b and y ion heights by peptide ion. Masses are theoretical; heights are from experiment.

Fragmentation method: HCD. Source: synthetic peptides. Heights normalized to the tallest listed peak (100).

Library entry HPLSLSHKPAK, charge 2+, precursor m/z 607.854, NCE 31
147.113 13 y1
218.150 7 y2
235.119 70 b2
315.203 100 y3
348.203 5 b3
434.256 5 y8^2
443.298 10 y4
450.756 4 b8^2
490.798 5 y9^2
499.283 3 b9^2
534.801 13 b10^2
539.324 83 y10^2
548.319 4 b5
635.351 8 b6
667.389 10 y6
772.410 6 b7
780.473 3 y7
867.505 27 y8
900.505 25 b8
980.589 32 y9
1077.641 36 y10

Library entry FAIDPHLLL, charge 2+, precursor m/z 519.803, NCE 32
132.102 4 y1
219.113 67 b2
245.186 8 y2
341.171 5 b6^2
397.713 4 b7^2
447.224 5 b4
495.329 16 y4
592.382 100 y5
681.336 5 b6
707.409 13 y6
794.420 5 b7
820.493 19 y7
891.530 21 y8

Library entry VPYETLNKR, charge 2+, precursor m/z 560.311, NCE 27
175.119 2 y1
197.128 5 b2
462.251 9 y7^2
489.234 2 b4
510.777 100 y8^2
530.341 2 y4
631.389 7 y5
760.431 9 y6
923.495 14 y7
1020.547 3 y8

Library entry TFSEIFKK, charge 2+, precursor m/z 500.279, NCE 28
147.113 68 y1
249.123 23 b2
275.208 38 y2
336.155 9 b3
422.276 51 y3
465.198 25 b4
535.360 77 y4
578.282 7 b5
664.403 100 y5
751.435 15 y6

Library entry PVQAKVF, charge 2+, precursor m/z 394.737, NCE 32
166.086 100 y1
197.128 60 b2
265.155 21 y2
312.197 9 b6^2
325.187 69 b3
393.250 38 y3
396.224 41 b4
464.287 21 y4
524.319 20 b5
592.345 20 y5
623.388 7 b6
691.414 19 y6

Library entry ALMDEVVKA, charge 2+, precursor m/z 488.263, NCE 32
185.128 56 b2
218.150 60 y2
317.218 27 y3
396.202 6 y7^2
416.287 12 y4
545.329 17 y5
659.307 4 b6
660.356 54 y6
791.397 100 y7
904.481 9 y8

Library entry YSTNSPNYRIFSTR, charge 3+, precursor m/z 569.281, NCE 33
175.119 10 y1
251.103 12 b2
276.167 1 y2
363.199 3 y3
471.761 4 y7^2
510.267 4 y4
528.783 4 y8^2
577.309 45 y9^2
620.825 42 y10^2
623.351 4 y5
677.847 48 y11^2
728.371 100 y12^2
771.887 89 y13^2

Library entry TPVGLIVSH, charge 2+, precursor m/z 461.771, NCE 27
156.077 39 y1
199.108 29 b2
243.109 32 y2
298.176 20 b3
342.177 17 y3
355.198 7 b4
362.721 4 y7^2
411.248 100 y8^2
455.261 18 y4
468.282 5 b5
568.345 10 y5
625.367 85 y6
680.434 2 b7
724.435 46 y7
767.466 3 b8
821.488 7 y8

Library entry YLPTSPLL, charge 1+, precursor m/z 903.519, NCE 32
245.186 15 y2
277.155 13 b2
342.239 100 y3
374.207 5 b3
429.271 35 y4
562.287 5 b5
627.371 80 y6

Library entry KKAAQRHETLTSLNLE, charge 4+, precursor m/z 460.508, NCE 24
129.102 4 b2^2
148.060 68 y1
200.139 3 b4^2
261.145 25 y2
350.865 3 b9^3
422.242 4 b11^3
451.253 31 b12^3
488.948 10 b13^3
525.794 1 b9^2
526.962 74 b14^3
564.657 12 b15^3
582.336 8 b10^2
632.860 12 b11^2
676.376 46 b12^2
732.918 57 b13^2
789.939 100 b14^2

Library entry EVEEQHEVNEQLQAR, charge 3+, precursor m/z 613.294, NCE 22
175.119 6 y1
187.611 2 y3^2
229.118 22 b2
244.153 9 y4^2
246.156 19 y2
308.182 8 y5^2
358.161 3 b3
372.704 11 y6^2
374.215 64 y3
429.725 20 y7^2
441.185 4 b7^2
479.259 3 y8^2
487.299 87 y4
490.720 5 b8^2
547.741 5 b9^2
612.310 14 y10^2
615.357 55 y5
676.339 16 y11^2
732.834 10 b12^2
740.861 34 y12^2
744.400 27 y6
752.321 2 b6
796.863 18 b13^2
805.382 100 y13^2
832.382 1 b14^2
854.916 3 y14^2
858.443 30 y7
881.364 2 b7
957.511 2 y8
980.432 4 b8
1094.475 2 b9
1223.517 2 b10

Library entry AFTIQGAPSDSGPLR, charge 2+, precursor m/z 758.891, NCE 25
175.119 5 y1
219.113 9 b2
320.160 33 b3
414.714 2 y8^2
433.245 11 b4
529.309 9 y5
542.773 10 y11^2
561.303 14 b5
599.315 11 y12^2
618.325 4 b6
644.336 2 y6
649.839 10 y13^2
689.362 13 b7
731.368 3 y7
828.421 100 y8
899.458 15 y9
956.480 80 y10
1075.505 2 b11
1084.538 53 y11
1197.622 7 y12
1298.670 4 y13

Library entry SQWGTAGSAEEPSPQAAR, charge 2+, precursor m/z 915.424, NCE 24
175.119 11 y1
216.098 37 b2
246.156 9 y2
317.193 6 y3
402.177 17 b3
459.199 13 b4
542.305 21 y5
560.246 13 b5
629.337 5 y6
631.283 19 b6
686.329 2 y14^2
688.305 5 b7
714.839 5 y15^2
726.389 96 y7
775.337 7 b8
807.879 100 y16^2
846.374 6 b9
855.432 40 y8
871.908 2 y17^2
975.417 9 b10
984.474 38 y9
1055.512 35 y10
1104.459 26 b11
1142.544 28 y11
1199.565 87 y12
1201.512 2 b12
1270.602 45 y13
1288.544 5 b13
1371.650 18 y14
1428.671 39 y15
1513.655 3 b15
1614.751 12 y16
1655.730 2 b17